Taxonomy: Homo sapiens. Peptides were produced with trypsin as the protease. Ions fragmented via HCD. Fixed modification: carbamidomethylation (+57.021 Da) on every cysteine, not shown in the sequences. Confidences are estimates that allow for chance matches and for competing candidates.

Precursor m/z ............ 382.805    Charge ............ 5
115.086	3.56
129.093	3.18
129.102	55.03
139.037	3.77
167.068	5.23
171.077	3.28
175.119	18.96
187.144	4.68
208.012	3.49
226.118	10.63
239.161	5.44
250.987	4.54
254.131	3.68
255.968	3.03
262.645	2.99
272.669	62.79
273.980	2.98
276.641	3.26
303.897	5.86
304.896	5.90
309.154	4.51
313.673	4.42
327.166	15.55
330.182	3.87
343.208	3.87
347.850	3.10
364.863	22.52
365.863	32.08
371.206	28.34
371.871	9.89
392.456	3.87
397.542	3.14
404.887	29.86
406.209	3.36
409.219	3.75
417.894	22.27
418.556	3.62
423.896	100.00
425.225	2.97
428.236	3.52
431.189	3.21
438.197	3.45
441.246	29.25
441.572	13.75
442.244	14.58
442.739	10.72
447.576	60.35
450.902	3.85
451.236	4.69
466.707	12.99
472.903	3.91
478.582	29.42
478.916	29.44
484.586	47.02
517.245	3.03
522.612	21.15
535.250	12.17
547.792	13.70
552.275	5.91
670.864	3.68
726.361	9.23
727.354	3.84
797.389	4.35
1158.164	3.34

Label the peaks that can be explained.
y1 175.12 | y4++ 272.67 | y5++ 330.18 | y7++ 442.74 | y9+++ 371.21 | y10+++ 404.89 | y11+++ 423.90 | y12++ 670.86 | y12+++ 447.58 | y14+++ 522.61 | y3-NH3 428.24 | y9-NH3++ 547.79 | b3-H2O 327.17 | b5-H2O 552.28 | b5-H2O++ 276.64 | int(PQ) 226.12 | int(SKPQ) 441.25

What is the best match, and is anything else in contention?
ESKPQAGTARPQDVNRR
Confidence: 0.99
Also possible: n/a

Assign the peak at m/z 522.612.
The peak at m/z 522.612 is y14+++: the last 14 residues (PQAGTARPQDVNRR), charge 3+.